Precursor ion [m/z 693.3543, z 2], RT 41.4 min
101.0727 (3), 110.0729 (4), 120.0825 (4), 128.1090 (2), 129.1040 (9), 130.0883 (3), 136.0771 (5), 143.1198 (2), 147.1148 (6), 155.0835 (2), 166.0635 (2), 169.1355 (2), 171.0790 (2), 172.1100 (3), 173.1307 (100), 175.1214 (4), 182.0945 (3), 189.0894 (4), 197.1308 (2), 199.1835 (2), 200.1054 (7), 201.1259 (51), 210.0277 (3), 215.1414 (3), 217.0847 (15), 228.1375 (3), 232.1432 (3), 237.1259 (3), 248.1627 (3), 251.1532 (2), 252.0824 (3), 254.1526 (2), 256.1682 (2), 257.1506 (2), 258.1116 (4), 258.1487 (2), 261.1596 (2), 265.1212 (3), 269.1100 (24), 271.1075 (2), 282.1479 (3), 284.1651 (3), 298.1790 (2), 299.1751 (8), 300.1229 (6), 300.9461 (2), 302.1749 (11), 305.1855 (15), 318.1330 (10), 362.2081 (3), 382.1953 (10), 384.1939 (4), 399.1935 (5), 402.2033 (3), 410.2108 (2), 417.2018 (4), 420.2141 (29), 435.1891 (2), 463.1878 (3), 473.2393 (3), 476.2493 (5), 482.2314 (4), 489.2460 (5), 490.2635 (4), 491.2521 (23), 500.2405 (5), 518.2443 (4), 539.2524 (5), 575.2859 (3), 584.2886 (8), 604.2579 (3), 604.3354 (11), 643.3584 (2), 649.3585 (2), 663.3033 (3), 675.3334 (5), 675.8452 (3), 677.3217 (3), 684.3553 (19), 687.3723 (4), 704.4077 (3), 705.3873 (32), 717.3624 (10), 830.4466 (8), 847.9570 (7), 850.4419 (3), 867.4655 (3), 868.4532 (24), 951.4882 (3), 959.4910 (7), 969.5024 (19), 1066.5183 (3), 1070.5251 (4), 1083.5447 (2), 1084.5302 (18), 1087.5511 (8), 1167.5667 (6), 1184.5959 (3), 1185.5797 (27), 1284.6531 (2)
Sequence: SLTDTYTLAN[Deamidated]GTK (prob. 99%)
Molecular formula: C59H96N14O24
Calculated mass: 1384.6722 Da
Explained intensity: 66%
Protein: Aldo/keto reductase (C122C_1713, A0A9Q3SY42)
Neutral mass: 1384.694 Da
Stretches of unproven order: S1-L2
Annotation: 129.1040 is y1-H2O, 130.0883 is y1-NH3, 136.0771 is imm(Y), 147.1148 is y1, 173.1307 is a2, 189.0894 is internal TD-CO, 197.1308 is internal LT-H2O, 201.1259 is b2, 215.1414 is internal LT, 217.0847 is internal TD, 237.1259 is internal TY-CO, 248.1627 is y2, 265.1212 is internal TY, 284.1651 is b3-H2O, 300.1229 is internal TDT-H2O, 302.1749 is b3, 305.1855 is y3, 318.1330 is internal TDT, 399.1935 is b4-H2O, 402.2033 is y4-H2O, 417.2018 is b4, 420.2141 is y4, 473.2393 is y5-H2O, 476.2493 is y9-H2O++, 491.2521 is y5, 500.2405 is b5-H2O, 584.2886 is y11-H2O++, 604.3354 is y6, 663.3033 is b6-H2O, 687.3723 is y7-H2O, 705.3873 is y7, 850.4419 is y8-H2O, 868.4532 is y8, 951.4882 is y9-H2O, 969.5024 is y9, 1066.5183 is y10-H2O, 1084.5302 is y10, 1167.5667 is y11-H2O, 1185.5797 is y11

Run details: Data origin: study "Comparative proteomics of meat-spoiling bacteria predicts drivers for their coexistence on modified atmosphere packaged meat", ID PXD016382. Enzyme used for proteolysis: trypsin. Instrument: Q Exactive HF-X; fragmentation: HCD.